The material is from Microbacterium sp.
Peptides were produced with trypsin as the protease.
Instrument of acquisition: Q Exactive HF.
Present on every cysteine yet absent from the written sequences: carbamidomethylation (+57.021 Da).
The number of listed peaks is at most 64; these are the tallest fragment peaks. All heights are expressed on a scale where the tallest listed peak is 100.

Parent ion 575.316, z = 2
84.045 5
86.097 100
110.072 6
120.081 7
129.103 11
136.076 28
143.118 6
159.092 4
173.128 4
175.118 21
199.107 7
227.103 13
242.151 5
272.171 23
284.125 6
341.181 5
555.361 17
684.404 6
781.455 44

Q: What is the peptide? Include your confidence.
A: {"(-17.03)-QGSLPEGLIPR": "very high"}

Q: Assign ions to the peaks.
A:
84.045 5 a1
86.097 100 immonium L/I
110.072 6 none
120.081 7 none
129.103 11 none
136.076 28 none
143.118 6 none
159.092 4 none
173.128 4 none
175.118 21 y1
199.107 7 int. PE-CO
227.103 13 int. PE
242.151 5 none
272.171 23 y2
284.125 6 int. PEG
341.181 5 none
555.361 17 y5
684.404 6 y6
781.455 44 y7

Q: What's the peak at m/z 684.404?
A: mz=684.404; ion=y6; description=the last 6 residues (EGLIPR), charge 1+